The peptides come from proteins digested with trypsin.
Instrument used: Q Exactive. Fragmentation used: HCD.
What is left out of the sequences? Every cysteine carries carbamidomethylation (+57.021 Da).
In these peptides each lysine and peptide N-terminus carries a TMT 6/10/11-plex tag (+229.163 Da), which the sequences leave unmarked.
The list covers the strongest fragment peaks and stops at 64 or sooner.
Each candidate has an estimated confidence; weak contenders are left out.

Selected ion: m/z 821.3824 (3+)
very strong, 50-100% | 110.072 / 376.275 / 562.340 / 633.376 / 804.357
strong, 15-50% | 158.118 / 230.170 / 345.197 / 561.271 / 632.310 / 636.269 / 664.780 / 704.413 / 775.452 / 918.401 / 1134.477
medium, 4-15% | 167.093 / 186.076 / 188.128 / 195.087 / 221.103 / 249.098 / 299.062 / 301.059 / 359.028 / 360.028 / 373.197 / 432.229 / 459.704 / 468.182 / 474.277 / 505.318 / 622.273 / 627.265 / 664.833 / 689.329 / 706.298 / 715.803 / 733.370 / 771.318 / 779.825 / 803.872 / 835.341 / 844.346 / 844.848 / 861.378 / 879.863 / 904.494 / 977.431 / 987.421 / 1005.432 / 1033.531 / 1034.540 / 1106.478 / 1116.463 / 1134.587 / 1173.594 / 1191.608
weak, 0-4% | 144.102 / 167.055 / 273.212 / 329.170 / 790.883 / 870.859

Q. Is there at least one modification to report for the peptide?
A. None.

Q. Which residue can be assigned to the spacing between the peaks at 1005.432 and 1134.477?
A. Taking the difference yields 129.045, in agreement with glutamate (E), residue mass 129.043.

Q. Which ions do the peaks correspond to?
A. 376.275 = y1, 505.318 = y2, 562.340 = y3, 633.376 = y4, 704.413 = y5, 775.452 = y6, 904.494 = y7, 1033.531 = y8, 1134.587 = y9, 1191.608 = y10, 664.833 = y11(2+), 345.197 = b1, 432.229 = b2, 561.271 = b3, 632.310 = b4, 689.329 = b5, 804.357 = b6, 861.378 = b7, 918.401 = b8, 1005.432 = b9, 1134.477 = b10, 636.269 = b11(2+), 664.780 = b12(2+), 779.825 = b14(2+), 844.346 = b15(2+), 879.863 = b16(2+), 1173.594 = y10-H2O, 987.421 = b9-H2O, 1116.463 = b10-H2O, 627.265 = b11-H2O(2+), 706.298 = b13-H2O(2+), 835.341 = b15-H2O(2+), 870.859 = b16-H2O(2+), 977.431 = a9, 1106.478 = a10, 167.093 = int HG-CO, 195.087 = int HG, 110.072 = imm(H), 230.170 = tag ion, 844.848 = b15(2+) M+1, 1034.540 = y8 M+1

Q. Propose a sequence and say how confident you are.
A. DSEAGDGGSEHGTEEAAAGEK (confidence 0.99)

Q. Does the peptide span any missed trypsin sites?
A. No missed cleavages.

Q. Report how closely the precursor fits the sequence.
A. That is an error of +0.3 ppm, since the calculated m/z is 821.3822.